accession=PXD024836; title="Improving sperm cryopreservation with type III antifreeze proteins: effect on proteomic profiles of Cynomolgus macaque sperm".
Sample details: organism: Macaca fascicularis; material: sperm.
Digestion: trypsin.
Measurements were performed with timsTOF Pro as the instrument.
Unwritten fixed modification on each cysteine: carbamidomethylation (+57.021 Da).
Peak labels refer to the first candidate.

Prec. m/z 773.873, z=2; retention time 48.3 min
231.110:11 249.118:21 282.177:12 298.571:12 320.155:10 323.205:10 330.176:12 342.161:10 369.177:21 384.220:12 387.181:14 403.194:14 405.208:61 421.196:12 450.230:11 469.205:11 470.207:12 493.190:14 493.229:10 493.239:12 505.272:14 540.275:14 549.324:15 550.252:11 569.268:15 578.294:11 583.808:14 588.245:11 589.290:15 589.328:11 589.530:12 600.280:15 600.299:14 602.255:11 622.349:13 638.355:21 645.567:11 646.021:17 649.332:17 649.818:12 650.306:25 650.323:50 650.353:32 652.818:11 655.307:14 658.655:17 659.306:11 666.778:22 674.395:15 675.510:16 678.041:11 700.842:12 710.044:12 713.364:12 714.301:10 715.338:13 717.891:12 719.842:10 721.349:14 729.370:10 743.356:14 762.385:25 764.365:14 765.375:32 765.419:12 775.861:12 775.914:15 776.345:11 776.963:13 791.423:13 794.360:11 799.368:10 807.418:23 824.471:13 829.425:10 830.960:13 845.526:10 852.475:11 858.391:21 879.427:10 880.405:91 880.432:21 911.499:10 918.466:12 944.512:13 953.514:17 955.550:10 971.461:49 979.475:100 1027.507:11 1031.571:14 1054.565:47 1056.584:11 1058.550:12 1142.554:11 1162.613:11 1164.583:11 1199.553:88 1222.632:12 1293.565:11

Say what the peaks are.
y5 650.353
y6 765.375
y7 880.405
y8 979.475
y10 1199.553
y10²⁺ 600.280
y11²⁺ 649.818
b2 249.118
b4 405.208
b2-H2O 231.110
b3-H2O 330.176
b5-H2O 550.252
b6-H2O 649.332
internal VGY 320.155
internal YVDD 493.190

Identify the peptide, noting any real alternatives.
FTVGYVDDTQFVR [0.99]

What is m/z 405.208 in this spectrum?
The signal at m/z 405.208 corresponds to b4, namely the first 4 residues (FTVG), charge 1+.